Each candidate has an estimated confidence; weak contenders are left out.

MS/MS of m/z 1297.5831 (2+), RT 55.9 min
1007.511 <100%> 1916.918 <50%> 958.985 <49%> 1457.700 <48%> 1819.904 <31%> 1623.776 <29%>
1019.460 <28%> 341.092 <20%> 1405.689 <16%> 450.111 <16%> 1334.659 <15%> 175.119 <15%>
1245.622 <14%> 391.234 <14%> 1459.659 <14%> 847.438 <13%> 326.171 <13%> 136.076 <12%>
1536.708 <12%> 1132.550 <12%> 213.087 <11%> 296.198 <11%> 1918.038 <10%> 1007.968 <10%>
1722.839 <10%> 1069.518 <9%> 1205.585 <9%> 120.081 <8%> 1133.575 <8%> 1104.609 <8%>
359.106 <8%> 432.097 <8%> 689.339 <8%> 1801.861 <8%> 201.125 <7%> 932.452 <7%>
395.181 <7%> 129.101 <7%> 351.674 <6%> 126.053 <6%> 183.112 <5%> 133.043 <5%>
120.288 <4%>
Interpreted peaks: 175.119 y1, 847.438 y8, 1334.659 y13, 1405.689 y14, 1623.776 y16, 1722.839 y17, 1819.904 y18, 958.985 y19 2+, 1007.511 y20 2+, 450.111 b3, 1801.861 y18-H2O, 432.097 b3-H2O, 391.234 int(PPPV), 133.043 C(cam) immonium
Match: EC(+57.02)C(+57.02)MPPPVSMAETSAVC(+57.02)AAASVLR [probable]
Theoretical neutral mass: 2593.1467 Da; Precursor mass error: +1.9 ppm; Share of listed intensity explained: 47%; Bonds covered: 10 of 23; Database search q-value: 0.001; Protein's organism: Mus musculus; Residues the ladder does not order: E1-C3, S9-M10, E12-V16, C17-L23

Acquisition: The sample material stems from Mus musculus. Sample details: material: liver; extract: carbamyl-lysine peptide immunoenrichment. Digestion: trypsin. Acquisition details: instrument Orbitrap Fusion Lumos, fragmentation HCD.